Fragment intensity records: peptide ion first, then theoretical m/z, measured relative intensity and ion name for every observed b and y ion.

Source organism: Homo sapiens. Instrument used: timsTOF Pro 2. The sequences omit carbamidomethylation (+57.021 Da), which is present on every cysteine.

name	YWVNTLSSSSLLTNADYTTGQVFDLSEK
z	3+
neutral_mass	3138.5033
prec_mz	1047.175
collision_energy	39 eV
mz, relative abundance, Annotation
363.187, 60, y3
449.218, 60, b3
476.271, 83, y4
591.298, 44, y5
664.309, 73, b5
738.367, 47, y6
777.393, 71, b6
787.373, 73, y14++
837.435, 31, y7
864.425, 46, b7
951.457, 76, b8
951.460, 27, y17++
965.494, 100, y8
1022.515, 37, y9
1051.518, 87, y19++
1123.563, 12, y10
1224.611, 55, y11
1238.605, 42, b11
1238.608, 78, y23++
1387.674, 64, y12
END

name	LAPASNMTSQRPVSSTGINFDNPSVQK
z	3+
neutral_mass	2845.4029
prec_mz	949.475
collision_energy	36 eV
mz, relative abundance, Annotation
353.218, 100, b4
554.293, 89, b6
558.325, 81, y5
672.367, 32, y6
685.334, 63, b7
720.867, 85, b14++
786.381, 64, b8
873.413, 12, b9
934.463, 27, y8
956.981, 49, b19++
987.506, 63, y18++
1030.515, 80, b20++
1081.545, 89, y20++
1147.066, 92, y21++
1193.576, 89, b23++
1247.603, 53, y23++
1331.648, 41, y25++
1406.691, 45, y13
END

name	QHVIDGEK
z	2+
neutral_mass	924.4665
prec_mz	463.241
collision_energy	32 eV
mz, relative abundance, Annotation
333.177, 93, y3
365.193, 100, b3
448.204, 82, y4
561.288, 36, y5
650.326, 35, b6
660.356, 69, y6
END

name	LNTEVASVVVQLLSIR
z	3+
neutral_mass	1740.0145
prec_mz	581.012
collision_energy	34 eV
mz, relative abundance, Annotation
228.134, 32, b2
288.203, 25, y2
375.235, 23, y3
458.225, 32, b4
488.319, 80, y4
601.403, 63, y5
628.330, 43, b6
715.362, 26, b7
729.462, 100, y6
814.430, 26, b8
828.530, 90, y7
927.599, 48, y8
1026.667, 24, y9
1113.699, 25, y10
1184.736, 30, y11
END

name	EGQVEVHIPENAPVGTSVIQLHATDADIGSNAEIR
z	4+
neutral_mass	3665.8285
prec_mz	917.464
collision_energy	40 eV
mz, relative abundance, Annotation
523.267, 66, y10++
616.799, 86, b11++
652.318, 91, b12++
746.379, 66, y7
779.368, 38, b7
859.463, 88, y8
892.452, 100, b8
912.466, 80, y17++
989.505, 52, b9
1084.551, 65, y21++
1160.554, 76, y11
1182.611, 88, y23++
1232.591, 27, b11
1275.151, 77, y25++
1388.199, 73, y27++
END

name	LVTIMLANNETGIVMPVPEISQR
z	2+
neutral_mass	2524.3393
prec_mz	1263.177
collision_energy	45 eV
mz, relative abundance, Annotation
390.210, 72, y3
427.292, 19, b4
503.294, 100, y4
558.332, 57, b5
671.416, 53, b6
729.389, 54, y6
742.453, 21, b7
828.457, 65, y7
856.496, 54, b8
925.510, 44, y8
1056.551, 44, y9
1099.582, 46, b10
1155.619, 45, y10
1200.629, 36, b11
1257.651, 45, b12
1268.703, 9, y11
1325.725, 39, y12
1370.735, 32, b13
1469.803, 39, b14
1600.844, 18, b15
END